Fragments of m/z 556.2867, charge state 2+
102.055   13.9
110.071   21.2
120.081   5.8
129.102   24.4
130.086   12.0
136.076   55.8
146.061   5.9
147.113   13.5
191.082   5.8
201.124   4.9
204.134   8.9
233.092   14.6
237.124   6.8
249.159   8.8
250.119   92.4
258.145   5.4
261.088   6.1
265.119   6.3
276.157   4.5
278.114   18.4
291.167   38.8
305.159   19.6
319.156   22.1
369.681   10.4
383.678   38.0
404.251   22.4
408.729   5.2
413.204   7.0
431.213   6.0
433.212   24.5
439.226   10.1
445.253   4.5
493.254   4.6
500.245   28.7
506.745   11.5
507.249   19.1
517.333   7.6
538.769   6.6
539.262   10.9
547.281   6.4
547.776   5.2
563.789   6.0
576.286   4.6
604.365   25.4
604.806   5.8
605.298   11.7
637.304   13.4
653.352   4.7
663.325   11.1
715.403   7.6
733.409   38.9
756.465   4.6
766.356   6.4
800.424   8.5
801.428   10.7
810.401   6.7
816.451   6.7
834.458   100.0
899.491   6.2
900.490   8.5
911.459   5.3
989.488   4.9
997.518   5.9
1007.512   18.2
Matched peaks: 102.055: imm(E); 129.102: y1-H2O; 130.086: y1-NH3; 136.076: imm(Y); 147.113: y1; 201.124: internal-SI; 204.134: y2; 237.124: internal-YT-CO; 250.119: a2; 258.145: internal-ISG; 261.088: b2-NH3; 265.119: internal-YT; 278.114: b2; 291.167: y3; 404.251: y4; 408.729: y8-H2O++; 431.213: internal-TESI; 517.333: y5; 547.281: precursor-H2O++; 547.776: precursor-NH3++; 604.365: y6; 715.403: y7-H2O; 733.409: y7; 816.451: y8-H2O; 834.458: y8; 997.518: y9
Putative IDs:
1. NYTESIISGK [0.99]
PTMs: none; Chemical formula: C48H78N12O18; Theoretical neutral mass: 1110.5557 Da; Error: +2.8 ppm; Intensity explained: 56%; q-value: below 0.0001; Organism: Cellulophaga lytica; Order not fixed by the main ion series: none
Apparently also in the isolation window: RVEDHEVFLTYEK, charge 3, m/z 555.62; its peaks: 276.157: y2; 500.245: b4; 637.304: b5; 653.352: y5; 800.424: y6; 899.491: y7

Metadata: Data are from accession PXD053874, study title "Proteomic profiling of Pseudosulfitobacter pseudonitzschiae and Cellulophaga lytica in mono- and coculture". Organisms in this study: Cellulophaga lytica and Pseudosulfitobacter pseudonitzschiae. The sample: material: cells from agar colonies; medium: RMAR agar (1.2% agar). enzyme=trypsin. Acquisition: HCD on Orbitrap Exploris 480.